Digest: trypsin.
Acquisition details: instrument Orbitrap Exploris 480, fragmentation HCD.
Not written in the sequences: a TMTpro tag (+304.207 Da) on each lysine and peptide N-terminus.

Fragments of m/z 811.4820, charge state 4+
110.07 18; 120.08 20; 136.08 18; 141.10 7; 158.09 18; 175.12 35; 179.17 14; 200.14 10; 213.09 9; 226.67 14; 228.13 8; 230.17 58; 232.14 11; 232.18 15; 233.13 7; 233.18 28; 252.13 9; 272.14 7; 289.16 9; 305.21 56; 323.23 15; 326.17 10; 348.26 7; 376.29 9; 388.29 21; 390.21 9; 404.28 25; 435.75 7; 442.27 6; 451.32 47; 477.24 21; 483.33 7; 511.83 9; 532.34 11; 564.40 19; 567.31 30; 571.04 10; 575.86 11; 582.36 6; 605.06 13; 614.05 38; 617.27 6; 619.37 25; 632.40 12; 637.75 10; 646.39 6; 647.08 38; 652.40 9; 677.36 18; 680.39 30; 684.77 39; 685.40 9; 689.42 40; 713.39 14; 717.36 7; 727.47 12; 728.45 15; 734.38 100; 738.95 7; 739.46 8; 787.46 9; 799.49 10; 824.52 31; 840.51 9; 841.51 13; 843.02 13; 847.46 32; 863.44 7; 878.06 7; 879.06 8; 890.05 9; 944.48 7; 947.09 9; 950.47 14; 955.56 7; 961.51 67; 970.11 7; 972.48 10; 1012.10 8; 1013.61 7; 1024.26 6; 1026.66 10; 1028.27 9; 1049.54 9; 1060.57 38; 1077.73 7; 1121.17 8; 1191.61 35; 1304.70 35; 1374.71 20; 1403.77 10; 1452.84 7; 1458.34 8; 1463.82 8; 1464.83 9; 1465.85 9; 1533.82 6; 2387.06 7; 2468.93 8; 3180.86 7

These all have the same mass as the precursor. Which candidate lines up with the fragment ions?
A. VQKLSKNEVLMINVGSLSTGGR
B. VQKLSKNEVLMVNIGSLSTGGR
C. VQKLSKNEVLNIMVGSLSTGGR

It's B: VQKLSKNEVLMVNIGSLSTGGR.

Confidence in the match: firm, 99%
Identified fragments: 158.09 y1-NH3 | 175.12 y1 | 200.14 int. NI-CO | 228.13 int. NI | 232.14 y2 | 272.14 y3-NH3 | 289.16 y3 | 305.21 whole tag | 376.29 a1 | 390.21 y4 | 404.28 b1 | 477.24 y5 | 532.34 b2 | 571.04 b7 3+ | 614.05 b8 3+ | 647.08 b9 3+ | 677.36 y7 | 684.77 b10 3+ | 717.36 y8-NH3 | 728.45 b11 3+ | 734.38 y8 | 799.49 b13 3+ | 847.46 y9 | 944.48 y10-NH3 | 961.51 y10 | 970.11 b9 2+ | 1026.66 b10 2+ | 1060.57 y11 | 1077.73 b4 | 1191.61 y12 | 1304.70 y13 | 1403.77 y14